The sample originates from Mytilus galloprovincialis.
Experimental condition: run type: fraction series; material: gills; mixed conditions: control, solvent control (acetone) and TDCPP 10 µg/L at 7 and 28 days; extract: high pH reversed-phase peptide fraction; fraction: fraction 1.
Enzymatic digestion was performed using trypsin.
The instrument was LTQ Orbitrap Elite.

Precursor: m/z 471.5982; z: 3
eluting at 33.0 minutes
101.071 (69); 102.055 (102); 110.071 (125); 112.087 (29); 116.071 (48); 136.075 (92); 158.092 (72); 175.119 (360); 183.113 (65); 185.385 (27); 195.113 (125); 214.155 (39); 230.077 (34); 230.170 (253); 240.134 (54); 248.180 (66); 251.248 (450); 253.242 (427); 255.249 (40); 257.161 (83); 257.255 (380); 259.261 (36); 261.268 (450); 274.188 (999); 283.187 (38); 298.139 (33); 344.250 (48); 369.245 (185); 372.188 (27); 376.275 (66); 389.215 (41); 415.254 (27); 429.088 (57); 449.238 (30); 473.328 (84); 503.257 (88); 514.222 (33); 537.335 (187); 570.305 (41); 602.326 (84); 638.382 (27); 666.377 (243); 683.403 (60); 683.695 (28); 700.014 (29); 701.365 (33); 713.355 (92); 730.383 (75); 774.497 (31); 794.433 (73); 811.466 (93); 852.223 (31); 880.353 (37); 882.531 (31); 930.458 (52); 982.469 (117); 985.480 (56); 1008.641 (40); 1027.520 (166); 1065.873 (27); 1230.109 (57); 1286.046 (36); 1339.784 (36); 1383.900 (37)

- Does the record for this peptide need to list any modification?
  Yes, the peptide has a TMT 6/10/11-plex tag on the N-terminus.

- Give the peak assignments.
  175.12 y1+ +R | 274.19 y2+ +V | 389.22 y3+ +D | 195.11 y3++ | 503.26 y4+ +N | 602.33 y5+ +V | 730.38 y6+ +Q | 930.46 y8+ +AE | 1027.52 y9+ +P | 683.40 b4+ | 811.47 b5+ +Q | 570.31 b8++ +VND | 158.09 y1-NH3+ | 257.16 y2-NH3+ | 372.19 y3-NH3+ | 713.36 y6-NH3+ | 537.34 b3-NH3+ | 666.38 b4-NH3+ | 794.43 b5-NH3+ | 230.08 ND internal | 298.14 PAE internal | 101.07 imm. Q | 102.06 imm. E | 112.09 imm. R-NH3 | 230.17 cleaved tag

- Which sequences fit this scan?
  1. (+229.16)-RPAEQVNDVR - high

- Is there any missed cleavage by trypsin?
  Missed sites: 0.

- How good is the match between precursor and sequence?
  With a calculated m/z of 471.5984, the error comes to -0.5 ppm.

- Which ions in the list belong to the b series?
  b4, b5 and b8.

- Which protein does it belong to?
  Uncharacterized protein (MGAL_10B004626, A0A8B6GVW2), residues 135 to 144.